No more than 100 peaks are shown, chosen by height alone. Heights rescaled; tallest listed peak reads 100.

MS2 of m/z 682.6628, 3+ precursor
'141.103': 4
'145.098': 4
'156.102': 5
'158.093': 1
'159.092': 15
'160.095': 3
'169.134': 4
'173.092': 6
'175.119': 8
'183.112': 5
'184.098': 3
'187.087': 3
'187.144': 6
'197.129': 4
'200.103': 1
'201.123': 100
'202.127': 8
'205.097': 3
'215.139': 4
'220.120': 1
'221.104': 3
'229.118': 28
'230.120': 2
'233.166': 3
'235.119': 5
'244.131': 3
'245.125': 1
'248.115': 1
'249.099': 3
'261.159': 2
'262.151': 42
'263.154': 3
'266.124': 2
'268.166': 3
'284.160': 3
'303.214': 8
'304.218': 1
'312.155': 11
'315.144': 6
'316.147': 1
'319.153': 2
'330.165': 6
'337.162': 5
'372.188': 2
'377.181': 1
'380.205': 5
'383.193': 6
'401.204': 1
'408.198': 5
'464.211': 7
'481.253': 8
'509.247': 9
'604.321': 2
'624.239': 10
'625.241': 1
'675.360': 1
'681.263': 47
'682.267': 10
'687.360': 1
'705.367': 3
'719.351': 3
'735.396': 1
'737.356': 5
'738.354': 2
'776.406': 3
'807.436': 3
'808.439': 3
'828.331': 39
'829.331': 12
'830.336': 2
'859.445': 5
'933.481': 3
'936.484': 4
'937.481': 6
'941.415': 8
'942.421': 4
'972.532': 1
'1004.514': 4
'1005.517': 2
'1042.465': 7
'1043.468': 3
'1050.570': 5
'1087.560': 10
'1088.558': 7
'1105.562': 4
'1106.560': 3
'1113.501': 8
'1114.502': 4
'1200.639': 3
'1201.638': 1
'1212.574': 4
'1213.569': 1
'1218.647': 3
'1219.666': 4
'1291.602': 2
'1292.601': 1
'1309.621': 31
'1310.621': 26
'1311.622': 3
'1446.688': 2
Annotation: 175.119: y_1 +R | 262.151: y_2 +S | 377.181: y_3 +D | 464.211: y_4 +S | 624.239: y_5 +C(cam) | 828.331: y_7 +FG | 941.415: y_8 +L | 1042.465: y_9 +T | 1113.501: y_10 +A | 1212.574: y_11 +V | 1309.621: y_12 +P | 1446.688: y_13 +H | 229.118: b_2 +DL | 330.165: b_3 +T | 401.204: b_4 +A | 737.356: b_7 +AQH | 933.481: b_9 +PV | 1004.514: b_10 +A | 1105.562: b_11 +T | 1218.647: b_12 +L | 158.093: y_1-17 | 245.125: y_2-17 | 1291.602: y_12-18 | 312.155: b_3-18 | 383.193: b_4-18 | 719.351: b_7-18 | 1087.560: b_11-18 | 1200.639: b_12-18 | 201.123: a_2 | 145.098: TA-28 internal | 169.134: PV-28 internal | 173.092: TA internal | 187.144: LT-28 internal | 197.129: PV internal | 200.103: AQ internal | 205.097: FG internal | 215.139: LT internal | 233.166: LF-28 internal | 235.119: HP internal | 244.131: TAA internal | 261.159: LF internal | 266.124: QH internal | 268.166: PVA internal | 337.162: AQH internal | 372.188: TAAQ internal | 408.198: AAQH internal | 202.127: a_2 M+1 | 230.120: b_2 M+1 | 263.154: y_2 M+1 | 625.241: y_5 M+1 | 738.354: b_7 M+1 | 829.331: y_7 M+1 | 830.336: y_7 M+2 | 942.421: y_8 M+1 | 1005.517: b_10 M+1 | 1043.468: y_9 M+1 | 1088.558: b_11-18 M+1 | 1106.560: b_11 M+1 | 1114.502: y_10 M+1 | 1201.638: b_12-18 M+1 | 1213.569: y_11 M+1 | 1292.601: y_12-18 M+1 | 1310.621: y_12 M+1 | 1311.622: y_12 M+2
Shortlist:
1) DLTAAQHPVATLFGC(cam)SDSR (confidence 0.99)
Error: +1.4 ppm | Precursor neutral mass: 2044.967 Da

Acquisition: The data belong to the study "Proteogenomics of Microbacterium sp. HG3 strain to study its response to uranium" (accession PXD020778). Species sampled: Microbacterium sp. Conditions of this sample: strain: HG3. Proteins were cut into peptides with trypsin. The data come from Q Exactive HF.